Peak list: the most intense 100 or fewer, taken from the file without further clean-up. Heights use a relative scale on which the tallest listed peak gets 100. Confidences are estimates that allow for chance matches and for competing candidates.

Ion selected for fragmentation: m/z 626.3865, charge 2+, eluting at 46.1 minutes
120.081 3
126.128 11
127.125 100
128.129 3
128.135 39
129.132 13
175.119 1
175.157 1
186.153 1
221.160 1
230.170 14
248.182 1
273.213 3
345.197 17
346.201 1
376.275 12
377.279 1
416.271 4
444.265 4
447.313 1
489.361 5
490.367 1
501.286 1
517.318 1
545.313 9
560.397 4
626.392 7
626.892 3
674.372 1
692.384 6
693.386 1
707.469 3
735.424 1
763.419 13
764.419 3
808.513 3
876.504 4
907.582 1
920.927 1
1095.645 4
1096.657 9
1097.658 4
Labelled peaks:
  376.275 y1+ +K[TMT6plex]
  489.361 y2+ +I
  560.397 y3+ +A
  707.469 y4+ +F
  808.513 y5+ +T
  907.582 y6+ +V
  345.197 b1+ +[TMT6plex]-D
  444.265 b2+ +V
  545.313 b3+ +T
  692.384 b4+ +F
  763.419 b5+ +A
  876.504 b6+ +I
  674.372 b4-H2O+
  416.271 a2+
  517.318 a3+
  735.424 a5+
  626.392 parent++
  120.081 imm. F
  230.170 whole tag
  126.128 reporter ion
  127.125 reporter ion
  128.129 reporter ion
  128.135 reporter ion
  129.132 reporter ion
  346.201 b1+ isotope
  377.279 y1+ isotope
  490.367 y2+ isotope
  626.892 parent++ isotope
  693.386 b4+ isotope
  764.419 b5+ isotope
ID: [TMT6plex]-DVTFAIK[TMT6plex], 0.99
Modifications: a TMT 6/10/11-plex tag on the N-terminus and a TMT 6/10/11-plex tag on K7; Precursor mass error: -4.4 ppm; Explained intensity: 92%; Backbone bonds with an ion: 6 of 6; From protein: Cochlin isoform X1 (coch, A0AC58HMA5); Protein positions: 232-238; Observed mass: 1250.758 Da; Stretches of unproven order: none

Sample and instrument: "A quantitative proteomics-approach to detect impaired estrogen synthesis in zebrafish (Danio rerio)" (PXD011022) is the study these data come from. The analysed material came from Danio rerio. Sample details: material: testis; time: 21 days exposure. For digestion, trypsin was used. The instrument in this experiment was Q Exactive.